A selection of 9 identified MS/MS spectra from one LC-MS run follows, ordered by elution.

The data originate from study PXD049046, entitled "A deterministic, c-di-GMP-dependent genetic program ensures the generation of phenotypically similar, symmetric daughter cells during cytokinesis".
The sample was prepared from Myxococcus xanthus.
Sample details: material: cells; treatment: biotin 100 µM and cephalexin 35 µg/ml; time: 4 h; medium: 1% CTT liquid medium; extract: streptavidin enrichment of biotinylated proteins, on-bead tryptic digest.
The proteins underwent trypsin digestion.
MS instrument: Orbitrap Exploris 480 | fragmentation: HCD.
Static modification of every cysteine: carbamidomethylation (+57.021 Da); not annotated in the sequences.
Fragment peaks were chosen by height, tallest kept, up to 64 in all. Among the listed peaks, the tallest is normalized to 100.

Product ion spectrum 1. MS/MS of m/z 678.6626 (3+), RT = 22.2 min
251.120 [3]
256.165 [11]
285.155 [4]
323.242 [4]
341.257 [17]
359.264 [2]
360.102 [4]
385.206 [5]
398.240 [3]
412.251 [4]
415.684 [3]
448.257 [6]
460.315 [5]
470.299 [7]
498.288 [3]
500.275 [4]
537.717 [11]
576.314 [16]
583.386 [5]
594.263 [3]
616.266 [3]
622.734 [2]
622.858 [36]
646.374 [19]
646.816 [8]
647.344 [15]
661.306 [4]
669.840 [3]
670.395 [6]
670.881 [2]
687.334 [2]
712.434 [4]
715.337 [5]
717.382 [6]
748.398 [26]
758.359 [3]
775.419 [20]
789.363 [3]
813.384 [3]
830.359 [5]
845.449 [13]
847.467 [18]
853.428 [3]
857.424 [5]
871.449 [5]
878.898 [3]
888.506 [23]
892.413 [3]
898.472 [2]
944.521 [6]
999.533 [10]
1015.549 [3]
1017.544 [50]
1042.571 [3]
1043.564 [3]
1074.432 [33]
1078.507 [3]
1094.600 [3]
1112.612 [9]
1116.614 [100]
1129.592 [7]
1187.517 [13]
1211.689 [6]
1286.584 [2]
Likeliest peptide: SERENVDEDIVTAGAGPFK
Assignment confidence: 0.99
Not ruled out: -
Monoisotopic mass: 2032.9702 Da; Explained intensity: 26%; Backbone bonds with an ion: 9 of 18
Peaks accounted for:
  360.102 int DED
  415.684 b7++
  448.257 y4+
  537.717 b9++
  576.314 y6+
  594.263 b10++
  616.266 b5+
  647.344 y7+
  715.337 b6+
  748.398 y8+
  830.359 b7+
  847.467 y9+
  1074.432 b9+
  1187.517 b10+
  1286.584 b11+
Probably co-isolated: LKVELEGETIVK, charge 2, m/z 679.40; its peaks: b3+ 341.257, y3+ 359.264, y4+ 460.315, b4+ 470.299, y6+ 646.374, y7+ 775.419, y8+ 888.506, b9+ 999.533, y9+ 1017.544, b10+ 1112.612, y10+ 1116.614, b11+ 1211.689

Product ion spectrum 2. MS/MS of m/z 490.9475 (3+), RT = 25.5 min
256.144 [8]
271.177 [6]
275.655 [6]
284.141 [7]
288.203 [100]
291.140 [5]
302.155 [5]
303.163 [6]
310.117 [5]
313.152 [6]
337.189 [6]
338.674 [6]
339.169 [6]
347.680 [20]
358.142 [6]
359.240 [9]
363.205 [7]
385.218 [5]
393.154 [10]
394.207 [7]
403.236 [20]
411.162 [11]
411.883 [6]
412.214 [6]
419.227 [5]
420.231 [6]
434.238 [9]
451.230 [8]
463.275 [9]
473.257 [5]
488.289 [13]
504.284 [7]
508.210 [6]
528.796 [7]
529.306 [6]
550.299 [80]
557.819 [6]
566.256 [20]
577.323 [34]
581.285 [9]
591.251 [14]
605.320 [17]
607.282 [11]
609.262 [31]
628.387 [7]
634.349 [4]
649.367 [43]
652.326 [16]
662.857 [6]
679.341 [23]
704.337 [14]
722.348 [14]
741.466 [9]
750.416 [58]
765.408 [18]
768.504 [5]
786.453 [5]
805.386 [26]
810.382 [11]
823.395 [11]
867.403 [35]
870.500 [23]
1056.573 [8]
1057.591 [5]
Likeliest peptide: GKNLLTENIEALR
Assignment confidence: 0.90
Not ruled out: -
Monoisotopic mass: 1469.8202 Da; Explained intensity: 19%; Backbone bonds with an ion: 4 of 12; Protein match: ATP-dependent zinc metalloprotease FtsH (ftsH, Q1D491); Location: 561-573; Taxon: Myxococcus xanthus
Peaks accounted for:
  271.177 y2-NH3+
  288.203 y2+
  359.240 y3+
  473.257 y8++
  488.289 y4+
  577.323 y10-H2O++
  634.349 y11-H2O++
Probably co-isolated: LGMLDFER, charge 2, m/z 490.75; its peaks: b3+ 302.155, y3+ 451.230, y4+ 566.256, y5+ 679.341, y6+ 810.382, y7+ 867.403

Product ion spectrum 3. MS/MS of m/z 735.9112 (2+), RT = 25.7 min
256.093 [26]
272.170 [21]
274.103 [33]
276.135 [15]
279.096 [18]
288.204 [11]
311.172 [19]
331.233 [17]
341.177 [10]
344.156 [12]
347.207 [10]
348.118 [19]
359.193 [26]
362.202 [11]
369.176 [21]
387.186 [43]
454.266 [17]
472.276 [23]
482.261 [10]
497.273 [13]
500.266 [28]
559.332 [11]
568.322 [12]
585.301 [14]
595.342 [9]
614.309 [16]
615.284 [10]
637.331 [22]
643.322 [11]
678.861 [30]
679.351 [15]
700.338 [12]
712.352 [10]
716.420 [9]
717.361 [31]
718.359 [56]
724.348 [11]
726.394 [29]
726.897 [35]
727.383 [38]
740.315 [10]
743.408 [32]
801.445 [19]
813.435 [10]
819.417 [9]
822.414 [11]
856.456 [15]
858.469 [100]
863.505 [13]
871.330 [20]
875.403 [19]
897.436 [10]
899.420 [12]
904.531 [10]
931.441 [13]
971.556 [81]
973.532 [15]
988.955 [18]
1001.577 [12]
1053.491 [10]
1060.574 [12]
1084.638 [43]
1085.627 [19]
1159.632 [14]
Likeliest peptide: GTDILLGGNAEVLAK
Assignment confidence: 0.90
Not ruled out: -
Monoisotopic mass: 1469.8090 Da; Explained intensity: 39%; Backbone bonds with an ion: 6 of 14; Protein match: Protein translocase subunit SecA (secA, Q1D1H8); Location: 492-506; Taxon: Myxococcus xanthus
Peaks accounted for:
  256.093 b3-H2O+
  274.103 b3+
  331.233 y3+
  359.193 a4+
  369.176 b4-H2O+
  387.186 b4+
  472.276 a5+
  482.261 b5-H2O+
  500.266 b5+
  595.342 b6-H2O+
  726.897 prec-H2O++
  801.445 y8+
  858.469 y9+
  971.556 y10+
  1084.638 y11+

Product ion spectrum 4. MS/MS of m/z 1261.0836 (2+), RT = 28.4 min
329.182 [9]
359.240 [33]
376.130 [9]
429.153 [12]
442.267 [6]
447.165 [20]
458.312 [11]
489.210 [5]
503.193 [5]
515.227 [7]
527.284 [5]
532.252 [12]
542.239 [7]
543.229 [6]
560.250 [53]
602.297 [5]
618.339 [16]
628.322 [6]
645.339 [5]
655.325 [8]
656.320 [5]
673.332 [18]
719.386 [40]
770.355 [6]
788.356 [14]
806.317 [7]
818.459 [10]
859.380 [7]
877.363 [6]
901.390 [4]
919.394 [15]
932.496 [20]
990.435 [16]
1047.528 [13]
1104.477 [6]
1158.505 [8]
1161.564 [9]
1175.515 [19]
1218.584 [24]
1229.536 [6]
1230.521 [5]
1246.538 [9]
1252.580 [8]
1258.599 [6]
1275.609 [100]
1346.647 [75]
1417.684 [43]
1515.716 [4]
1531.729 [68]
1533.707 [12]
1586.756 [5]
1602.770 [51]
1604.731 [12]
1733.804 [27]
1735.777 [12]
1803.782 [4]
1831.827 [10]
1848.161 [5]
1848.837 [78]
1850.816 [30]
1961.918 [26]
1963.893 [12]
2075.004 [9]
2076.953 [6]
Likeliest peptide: ACSQLIDMANAAGGNDNVTCVLAR
Assignment confidence: 0.99
Not ruled out: -
Monoisotopic mass: 2520.1519 Da; Explained intensity: 86%; Backbone bonds with an ion: 18 of 23
Peaks accounted for:
  329.182 int SQL
  359.240 y3+
  376.130 int CSQ
  429.153 b4-H2O+
  442.267 int SQLI
  447.165 b4+
  458.312 y4+
  489.210 int CSQL
  532.252 a5+
  542.239 b5-H2O+
  543.229 b5-NH3+
  560.250 b5+
  618.339 y5+
  645.339 a6+
  655.325 b6-H2O+
  673.332 b6+
  719.386 y6+
  770.355 b7-H2O+
  788.356 b7+
  818.459 y7+
  901.390 b8-H2O+
  919.394 b8+
  932.496 y8+
  990.435 b9+
  1047.528 y9+
  1104.477 b10+
  1158.505 b11-NH3+
  1161.564 y10+
  1175.515 b11+
  1218.584 y11+
  1229.536 b12-NH3+
  1246.538 b12+
  1252.580 prec-NH3++
  1258.599 y12-NH3+
  1275.609 y12+
  1346.647 y13+
  1417.684 y14+
  1531.729 y15+
  1602.770 y16+
  1733.804 y17+
  1831.827 y18-NH3+
  1848.837 y18+
  1961.918 y19+
  2075.004 y20+

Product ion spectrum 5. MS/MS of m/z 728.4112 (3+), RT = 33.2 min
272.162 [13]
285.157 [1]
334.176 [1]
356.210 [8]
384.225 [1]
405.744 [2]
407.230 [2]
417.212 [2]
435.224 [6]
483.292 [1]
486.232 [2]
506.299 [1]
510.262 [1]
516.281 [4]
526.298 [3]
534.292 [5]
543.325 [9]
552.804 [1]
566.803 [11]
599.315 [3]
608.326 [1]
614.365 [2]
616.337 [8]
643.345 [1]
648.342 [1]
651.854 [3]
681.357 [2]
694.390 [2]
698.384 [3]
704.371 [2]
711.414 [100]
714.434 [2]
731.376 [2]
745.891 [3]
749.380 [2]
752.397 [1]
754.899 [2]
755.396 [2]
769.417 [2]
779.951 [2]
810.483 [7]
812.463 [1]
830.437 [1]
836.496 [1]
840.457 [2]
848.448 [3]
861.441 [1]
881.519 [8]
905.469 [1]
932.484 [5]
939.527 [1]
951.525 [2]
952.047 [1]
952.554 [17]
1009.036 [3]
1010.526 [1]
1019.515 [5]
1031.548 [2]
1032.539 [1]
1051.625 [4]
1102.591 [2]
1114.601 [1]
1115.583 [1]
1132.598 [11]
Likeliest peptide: TVAYVSQVGNLVAAVPAPGLTR
Assignment confidence: 0.99
Not ruled out: -
Monoisotopic mass: 2182.2110 Da; Explained intensity: 73%; Backbone bonds with an ion: 14 of 21; Protein match: Chorismate synthase (aroC, A0AAE6KSR8); Location: 152-173; Taxon: Myxococcus xanthus
Peaks accounted for:
  272.162 b3+
  285.157 int QVG
  334.176 int VAY
  356.210 y7++
  384.225 int VGNL
  405.744 y8++
  407.230 a4+
  417.212 b4-H2O+
  435.224 b4+
  506.299 a5+
  516.281 b5-H2O+
  526.298 y5-NH3+
  534.292 b5+
  543.325 y5+
  614.365 y6+
  694.390 y7-NH3+
  711.414 y7+
  731.376 b7-H2O+
  749.380 b7+
  810.483 y8+
  830.437 b8-H2O+
  848.448 b8+
  881.519 y9+
  905.469 b9+
  952.554 y10+
  1019.515 b10+
  1051.625 y11+
  1132.598 b11+

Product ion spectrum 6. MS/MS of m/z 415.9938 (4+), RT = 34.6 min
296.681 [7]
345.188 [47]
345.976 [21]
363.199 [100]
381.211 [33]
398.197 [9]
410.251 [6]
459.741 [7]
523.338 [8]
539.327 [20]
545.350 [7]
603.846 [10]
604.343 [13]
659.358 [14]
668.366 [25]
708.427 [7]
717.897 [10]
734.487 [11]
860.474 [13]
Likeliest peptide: ILVEFAKDIEDKIK
Assignment confidence: 0.90
Not ruled out: -
Monoisotopic mass: 1659.9447 Da; Explained intensity: 23%; Backbone bonds with an ion: 4 of 13; Protein match: Large ribosomal subunit protein uL10 (rplJ, Q1D7U5); Location: 93-106; Taxon: Myxococcus xanthus
Peaks accounted for:
  603.846 y10++
  604.343 y10++ iso1
  659.358 y11-H2O++
  668.366 y11++
  717.897 y12++
  860.474 y7+

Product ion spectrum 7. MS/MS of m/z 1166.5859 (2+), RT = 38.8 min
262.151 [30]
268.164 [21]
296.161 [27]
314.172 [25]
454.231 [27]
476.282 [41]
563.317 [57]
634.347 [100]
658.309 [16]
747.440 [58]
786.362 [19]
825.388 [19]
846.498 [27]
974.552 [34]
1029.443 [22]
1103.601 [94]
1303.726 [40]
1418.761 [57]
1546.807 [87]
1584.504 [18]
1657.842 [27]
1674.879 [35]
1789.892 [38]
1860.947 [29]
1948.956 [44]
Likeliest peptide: EALASADQGADTVEQVIASTLSR
Assignment confidence: 0.99
Not ruled out: -
Monoisotopic mass: 2331.1554 Da; Explained intensity: 92%; Backbone bonds with an ion: 15 of 22
Peaks accounted for:
  262.151 y2+
  296.161 b3-H2O+
  314.172 b3+
  454.231 b5-H2O+
  476.282 y4+
  563.317 y5+
  634.347 y6+
  658.309 b7+
  747.440 y7+
  786.362 b8+
  825.388 b9-H2O+
  846.498 y8+
  974.552 y9+
  1029.443 b11+
  1103.601 y10+
  1303.726 y12+
  1418.761 y13+
  1546.807 y15+
  1657.842 y16-NH3+
  1674.879 y16+
  1789.892 y17+
  1860.947 y18+

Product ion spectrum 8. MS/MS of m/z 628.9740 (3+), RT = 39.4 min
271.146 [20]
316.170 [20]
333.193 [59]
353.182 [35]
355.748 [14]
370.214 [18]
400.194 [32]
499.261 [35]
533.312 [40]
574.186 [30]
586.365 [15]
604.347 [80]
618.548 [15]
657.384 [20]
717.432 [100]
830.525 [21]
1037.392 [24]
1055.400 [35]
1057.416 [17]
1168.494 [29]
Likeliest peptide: GPPTPDDMDELLATVWK
Assignment confidence: 0.90
Not ruled out: -
Monoisotopic mass: 1883.8975 Da; Explained intensity: 72%; Backbone bonds with an ion: 6 of 16
Peaks accounted for:
  316.170 y2-NH3+
  333.193 y2+
  353.182 b4+
  533.312 y4+
  574.186 int PDDMD
  604.347 y5+
  717.432 y6+
  830.525 y7+
  1037.392 b10-H2O+
  1055.400 b10+
  1168.494 b11+

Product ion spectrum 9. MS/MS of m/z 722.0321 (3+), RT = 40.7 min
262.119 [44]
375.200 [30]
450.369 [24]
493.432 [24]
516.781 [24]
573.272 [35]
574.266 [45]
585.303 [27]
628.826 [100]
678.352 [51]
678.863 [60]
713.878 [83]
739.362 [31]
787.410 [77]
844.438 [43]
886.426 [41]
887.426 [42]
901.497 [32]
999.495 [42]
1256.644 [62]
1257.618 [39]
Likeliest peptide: ESFNLFAVSGILFNHESPR
Assignment confidence: 0.90
Not ruled out: -
Monoisotopic mass: 2163.0749 Da; Explained intensity: 66%; Backbone bonds with an ion: 8 of 18; Protein match: GDP-mannose 4,6-dehydratase (gmd, A0A4Y6CHP8); Location: 165-183; Taxon: Myxococcus xanthus
Peaks accounted for:
  262.119 int FN
  573.272 b5-H2O+
  585.303 y10++
  628.826 y11++
  678.352 y12++
  713.878 y13++
  739.362 y6+
  787.410 y14++
  886.426 y7+
  887.426 y7+ iso1
  999.495 y8+
  1256.644 y11+